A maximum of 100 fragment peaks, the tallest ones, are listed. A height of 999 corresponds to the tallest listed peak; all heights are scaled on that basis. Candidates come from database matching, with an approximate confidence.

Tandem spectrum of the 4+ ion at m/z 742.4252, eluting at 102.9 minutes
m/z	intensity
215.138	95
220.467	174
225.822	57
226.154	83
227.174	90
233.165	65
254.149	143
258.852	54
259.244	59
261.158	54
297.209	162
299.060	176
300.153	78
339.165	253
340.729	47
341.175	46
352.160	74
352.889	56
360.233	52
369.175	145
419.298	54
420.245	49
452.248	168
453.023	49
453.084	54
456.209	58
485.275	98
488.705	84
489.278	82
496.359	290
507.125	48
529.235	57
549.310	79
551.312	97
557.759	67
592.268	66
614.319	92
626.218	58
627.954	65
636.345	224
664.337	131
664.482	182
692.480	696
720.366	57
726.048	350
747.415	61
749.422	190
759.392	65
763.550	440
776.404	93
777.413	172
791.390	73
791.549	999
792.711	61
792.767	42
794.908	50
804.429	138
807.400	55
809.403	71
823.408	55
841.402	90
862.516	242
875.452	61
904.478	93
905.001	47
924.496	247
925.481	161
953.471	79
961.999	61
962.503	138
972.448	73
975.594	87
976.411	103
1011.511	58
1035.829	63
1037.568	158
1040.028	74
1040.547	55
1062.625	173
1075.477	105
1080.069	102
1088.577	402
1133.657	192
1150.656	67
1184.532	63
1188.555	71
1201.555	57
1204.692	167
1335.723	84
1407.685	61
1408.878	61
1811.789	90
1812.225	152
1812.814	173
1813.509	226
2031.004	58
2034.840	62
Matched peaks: 227.174 [LL internal]; 233.165 [LF-CO internal]; 254.149 [VPG internal]; 261.158 [LF internal]; 297.209 [b5 2+]; 360.233 [y3]; 369.175 [PGVD internal]; 456.209 [PGVDS internal]; 489.278 [y4]; 496.359 [b4]; 636.345 [y5]; 664.482 [a6]; 692.480 [b6]; 726.048 [y21 3+]; 747.415 [y14 2+]; 749.422 [y6]; 763.550 [a7]; 791.549 [b7]; 804.429 [y15 2+]; 862.516 [y7]; 904.478 [y17 2+]; 961.999 [y18 2+]; 962.503 [y18 2+ 13C]; 975.594 [y8]; 1040.028 [y20 2+]; 1062.625 [y9]; 1080.069 [y21-NH3 2+]; 1088.577 [y21 2+]; 1133.657 [y10]; 1204.692 [y11]; 1335.723 [y12]
Interpretation: RLLIPVVPGVDSLNSAMAASILLFEGKR
Reliability: almost certain
Calculated monoisotopic mass: 2965.6787 Da; Mass error: -2.4 ppm; Share of listed intensity explained: 52%; Bond coverage: 19 of 27; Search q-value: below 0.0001; Source protein: rRNA methyltransferase 3, mitochondrial (MRM3, Q9HC36); Protein positions: 377-404

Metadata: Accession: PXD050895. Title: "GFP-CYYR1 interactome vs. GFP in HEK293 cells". Material from Homo sapiens was analysed. The sample: strain: HEK293; material: cell lysate; extract: GFP-Trap affinity pull-down. Protease for the digest: trypsin. Data were collected with HCD fragmentation on Q Exactive HF-X.